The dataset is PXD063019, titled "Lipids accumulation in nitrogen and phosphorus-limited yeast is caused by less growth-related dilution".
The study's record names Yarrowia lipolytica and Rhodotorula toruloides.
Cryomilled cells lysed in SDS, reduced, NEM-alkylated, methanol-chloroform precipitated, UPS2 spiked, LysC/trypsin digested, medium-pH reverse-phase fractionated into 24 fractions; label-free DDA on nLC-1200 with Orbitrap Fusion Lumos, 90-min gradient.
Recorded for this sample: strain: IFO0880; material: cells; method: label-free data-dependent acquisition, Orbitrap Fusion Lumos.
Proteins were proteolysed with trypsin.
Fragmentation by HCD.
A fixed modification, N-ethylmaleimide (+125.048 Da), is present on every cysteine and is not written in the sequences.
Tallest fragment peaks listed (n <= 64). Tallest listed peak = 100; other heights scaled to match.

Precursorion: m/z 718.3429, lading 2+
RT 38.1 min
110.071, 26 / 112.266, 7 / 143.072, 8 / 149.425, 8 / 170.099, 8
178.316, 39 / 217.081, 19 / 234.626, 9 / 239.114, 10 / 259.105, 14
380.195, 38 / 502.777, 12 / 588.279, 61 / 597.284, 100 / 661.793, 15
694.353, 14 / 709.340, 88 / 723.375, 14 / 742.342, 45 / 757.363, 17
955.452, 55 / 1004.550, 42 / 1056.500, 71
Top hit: LEHTNVYTSSER
Probability: 90%
Molecular formula: C60H94N18O23
Precursor error: -1.9 ppm
Matched intensity: 73%
Cleavages seen: 4 of 11
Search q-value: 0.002
Observed mass: 1434.671 Da
Peptide ends: one end was not made by the enzyme
Matched peaks:
110.071  H immonium
217.081  SE internal
239.114  HT internal
380.195  b3+
588.279  y10-H2O++
597.284  y10++
694.353  b6+
709.340  precursor-H2O++
742.342  y6+
955.452  y8+
1056.500  y9+